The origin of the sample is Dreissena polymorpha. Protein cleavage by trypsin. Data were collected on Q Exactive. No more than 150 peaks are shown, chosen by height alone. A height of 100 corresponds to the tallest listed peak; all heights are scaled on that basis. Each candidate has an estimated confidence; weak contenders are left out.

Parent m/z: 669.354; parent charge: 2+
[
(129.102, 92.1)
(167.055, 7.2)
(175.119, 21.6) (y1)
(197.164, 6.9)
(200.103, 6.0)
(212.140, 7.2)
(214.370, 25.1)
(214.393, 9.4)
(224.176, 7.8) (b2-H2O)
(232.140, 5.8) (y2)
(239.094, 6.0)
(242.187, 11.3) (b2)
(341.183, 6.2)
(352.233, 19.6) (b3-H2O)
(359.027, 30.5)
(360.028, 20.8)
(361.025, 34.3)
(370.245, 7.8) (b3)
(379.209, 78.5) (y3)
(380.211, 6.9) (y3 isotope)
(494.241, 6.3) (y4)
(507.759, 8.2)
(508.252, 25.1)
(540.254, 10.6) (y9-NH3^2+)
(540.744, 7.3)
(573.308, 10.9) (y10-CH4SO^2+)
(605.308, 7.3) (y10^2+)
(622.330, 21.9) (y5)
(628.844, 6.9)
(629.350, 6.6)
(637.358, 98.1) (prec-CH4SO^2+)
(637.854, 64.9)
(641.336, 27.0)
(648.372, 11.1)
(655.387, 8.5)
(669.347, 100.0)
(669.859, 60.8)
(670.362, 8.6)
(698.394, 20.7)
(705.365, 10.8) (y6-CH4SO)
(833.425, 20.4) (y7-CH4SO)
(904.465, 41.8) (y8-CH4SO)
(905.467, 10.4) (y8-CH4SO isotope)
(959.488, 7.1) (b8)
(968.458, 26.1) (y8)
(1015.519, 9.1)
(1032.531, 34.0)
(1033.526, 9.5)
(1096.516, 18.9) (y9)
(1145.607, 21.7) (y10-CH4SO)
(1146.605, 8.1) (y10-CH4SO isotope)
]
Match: KLQAQM[+15.9949]KDFGR
Estimated probability: 0.99
Modified residues: oxidation on M6 | Theoretical neutral mass: 1336.6922 Da | Matched intensity: 42% | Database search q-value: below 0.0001 | Protein's organism: Dreissena polymorpha | Precursor neutral mass: 1336.693 Da